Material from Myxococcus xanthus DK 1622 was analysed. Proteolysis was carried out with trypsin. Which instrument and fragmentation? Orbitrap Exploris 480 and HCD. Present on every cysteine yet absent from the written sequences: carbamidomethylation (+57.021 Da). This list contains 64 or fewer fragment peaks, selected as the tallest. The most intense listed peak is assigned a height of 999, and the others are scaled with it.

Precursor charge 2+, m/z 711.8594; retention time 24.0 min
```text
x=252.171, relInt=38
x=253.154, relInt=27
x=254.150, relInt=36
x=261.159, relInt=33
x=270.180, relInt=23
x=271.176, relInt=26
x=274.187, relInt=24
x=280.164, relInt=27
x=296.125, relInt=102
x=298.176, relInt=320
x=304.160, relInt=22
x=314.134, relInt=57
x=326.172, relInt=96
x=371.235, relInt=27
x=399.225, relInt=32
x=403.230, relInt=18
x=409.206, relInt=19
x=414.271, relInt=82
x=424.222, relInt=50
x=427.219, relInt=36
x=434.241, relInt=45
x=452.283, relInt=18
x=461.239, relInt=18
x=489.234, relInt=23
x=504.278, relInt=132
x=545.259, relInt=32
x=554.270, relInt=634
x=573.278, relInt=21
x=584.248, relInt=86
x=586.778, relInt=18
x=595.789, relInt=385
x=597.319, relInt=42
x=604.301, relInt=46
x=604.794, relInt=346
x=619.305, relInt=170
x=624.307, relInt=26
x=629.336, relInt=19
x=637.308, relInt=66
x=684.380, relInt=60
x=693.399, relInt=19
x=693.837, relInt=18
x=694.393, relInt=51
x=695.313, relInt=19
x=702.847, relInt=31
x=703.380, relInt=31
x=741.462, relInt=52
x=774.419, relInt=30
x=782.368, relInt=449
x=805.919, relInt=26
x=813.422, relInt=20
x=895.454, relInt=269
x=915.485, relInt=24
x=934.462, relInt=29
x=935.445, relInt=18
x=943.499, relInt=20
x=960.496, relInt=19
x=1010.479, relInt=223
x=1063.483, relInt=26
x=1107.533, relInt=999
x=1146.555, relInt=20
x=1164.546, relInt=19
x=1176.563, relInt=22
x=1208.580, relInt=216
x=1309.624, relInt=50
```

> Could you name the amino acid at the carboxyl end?
Arginine, i.e. R.

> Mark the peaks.
internal TPD-H2O (296.125), b3-H2O+ (298.176), y2+ (304.160), internal TPD (314.134), internal PDI (326.172), y3+ (403.230), internal TPDI (427.219), internal PDIY (489.234), y4+ (504.278), y9-H2O++ (545.259), y9++ (554.270), y10-H2O++ (595.789), y10++ (604.794), y5+ (619.305), parent-H2O++ (702.847), y6+ (782.368), y7+ (895.454), y8+ (1010.479), y9+ (1107.533), y10+ (1208.580), y11+ (1309.624)

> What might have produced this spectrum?
LTTPDIYDTVER [0.99]

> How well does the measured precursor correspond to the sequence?
The error is +0.3 ppm relative to the theoretical m/z of 711.8592.

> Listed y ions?
y2, y3, y4, y5, y6, y7, y8, y9, y10 and y11.